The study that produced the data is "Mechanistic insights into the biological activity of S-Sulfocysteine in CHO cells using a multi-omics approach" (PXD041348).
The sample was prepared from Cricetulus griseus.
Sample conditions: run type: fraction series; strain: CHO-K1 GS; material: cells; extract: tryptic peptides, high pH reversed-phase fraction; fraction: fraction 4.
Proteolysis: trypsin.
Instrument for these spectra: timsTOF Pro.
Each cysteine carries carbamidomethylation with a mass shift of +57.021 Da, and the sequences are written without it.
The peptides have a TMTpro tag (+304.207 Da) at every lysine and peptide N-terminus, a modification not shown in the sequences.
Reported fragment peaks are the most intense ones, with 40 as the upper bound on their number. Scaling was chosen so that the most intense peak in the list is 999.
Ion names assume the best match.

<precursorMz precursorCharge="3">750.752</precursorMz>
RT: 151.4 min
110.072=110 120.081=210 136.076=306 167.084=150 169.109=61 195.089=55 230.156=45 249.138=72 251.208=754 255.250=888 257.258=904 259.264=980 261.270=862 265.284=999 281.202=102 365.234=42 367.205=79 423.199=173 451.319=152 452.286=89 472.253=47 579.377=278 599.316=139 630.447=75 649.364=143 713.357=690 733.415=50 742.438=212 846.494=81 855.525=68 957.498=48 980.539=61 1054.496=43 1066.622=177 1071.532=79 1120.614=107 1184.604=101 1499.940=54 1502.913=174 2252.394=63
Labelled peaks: {"120.081": "imm. F", "136.076": "imm. Y", "451.319": "y1", "452.286": "b1", "472.253": "int PFNL", "579.377": "y2", "599.316": "b2", "649.364": "b3-CH4SO", "713.357": "b3", "742.438": "y3", "855.525": "y4", "1054.496": "b6-NH3", "1066.622": "y6", "1071.532": "b6", "1120.614": "b7-CH4SO", "1184.604": "b7"}
Top hit: FM(ox)NPFNLPNLYQK [highly likely]
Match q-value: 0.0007; Residues the ladder does not order: P4-N6, P8-N9